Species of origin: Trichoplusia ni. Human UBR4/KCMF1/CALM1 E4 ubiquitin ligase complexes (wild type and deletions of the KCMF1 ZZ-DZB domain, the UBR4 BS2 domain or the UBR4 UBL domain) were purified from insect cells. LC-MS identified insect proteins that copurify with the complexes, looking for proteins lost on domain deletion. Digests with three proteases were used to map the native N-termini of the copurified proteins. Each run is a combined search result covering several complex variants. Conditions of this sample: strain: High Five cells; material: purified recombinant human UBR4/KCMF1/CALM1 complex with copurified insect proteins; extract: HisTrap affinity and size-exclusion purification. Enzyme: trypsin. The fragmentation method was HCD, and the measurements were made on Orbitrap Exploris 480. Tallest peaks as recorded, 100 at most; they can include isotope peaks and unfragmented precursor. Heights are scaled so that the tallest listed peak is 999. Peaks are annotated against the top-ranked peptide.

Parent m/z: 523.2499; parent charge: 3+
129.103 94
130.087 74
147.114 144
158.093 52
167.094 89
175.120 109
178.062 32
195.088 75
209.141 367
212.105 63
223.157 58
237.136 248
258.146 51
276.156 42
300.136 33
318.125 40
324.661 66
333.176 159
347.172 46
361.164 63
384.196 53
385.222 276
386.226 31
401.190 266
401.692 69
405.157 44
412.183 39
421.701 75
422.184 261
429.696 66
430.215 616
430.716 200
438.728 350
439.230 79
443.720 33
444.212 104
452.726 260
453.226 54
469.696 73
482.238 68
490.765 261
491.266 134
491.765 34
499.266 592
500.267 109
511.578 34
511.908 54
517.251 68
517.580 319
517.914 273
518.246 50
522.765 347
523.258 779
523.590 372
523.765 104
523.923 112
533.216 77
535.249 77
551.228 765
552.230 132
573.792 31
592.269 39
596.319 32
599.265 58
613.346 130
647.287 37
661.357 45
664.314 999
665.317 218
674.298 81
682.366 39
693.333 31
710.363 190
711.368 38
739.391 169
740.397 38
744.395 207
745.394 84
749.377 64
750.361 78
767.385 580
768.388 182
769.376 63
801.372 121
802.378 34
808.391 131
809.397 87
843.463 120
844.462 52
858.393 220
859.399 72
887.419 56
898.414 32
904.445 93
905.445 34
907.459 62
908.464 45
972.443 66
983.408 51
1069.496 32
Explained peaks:
- 175.120: y1 +R
- 422.184: y3 +SC(+57.02)
- 551.228: y4 +E
- 664.314: y5 +I
- 801.372: y6 +H
- 401.190: y6++
- 858.393: y7 +G
- 429.696: y7++
- 972.443: y8 +N
- 1069.496: y9 +P
- 535.249: y9++
- 592.269: y10++ +N
- 385.222: b3 +RLD
- 499.266: b4 +N
- 596.319: b5 +P
- 710.363: b6 +N
- 767.385: b7 +G
- 384.196: b7++
- 904.445: b8 +H
- 452.726: b8++
- 573.792: b10++ +IE
- 158.093: y1-NH3
- 318.125: y2-NH3
- 405.157: y3-NH3
- 533.216: y4-H2O
- 647.287: y5-NH3
- 482.238: b4-NH3
- 693.333: b6-NH3
- 347.172: b6-NH3++
- 749.377: b7-H2O
- 750.361: b7-NH3
- 887.419: b8-NH3
- 443.720: b8-H2O++
- 444.212: b8-NH3++
- 682.366: a6
- 739.391: a7
- 517.251: p-H2O+++
- 517.580: p-NH3+++
- 523.258: p+++
- 167.094: internal GH-CO
- 195.088: internal GH
- 212.105: internal NP
- 386.226: b3 isotope
- 401.692: y6++ isotope
- 453.226: b8++ isotope
- 500.267: b4 isotope
- 517.914: p-NH3+++ isotope
- 518.246: p-NH3+++ 2nd isotope
- 523.590: p+++ isotope
- 523.923: p+++ 2nd isotope
- 552.230: y4 isotope
- 665.317: y5 isotope
- 711.368: b6 isotope
- 740.397: a7 isotope
- 768.388: b7 isotope
- 802.378: y6 isotope
- 859.399: y7 isotope
- 905.445: b8 isotope
Candidate: RLDNPNGHIESC(+57.02)R
Match confidence: 0.99
Next best: none found
Modified residues: carbamidomethylation on C12
Elemental formula: C62H102N24O22S
Mass error: -2.7 ppm
Share of listed intensity explained: 65%
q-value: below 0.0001
Protein's organism: Trichoplusia ni
Neutral mass: 1566.728 Da
Residues the ladder does not order: R1-D3, S11-C12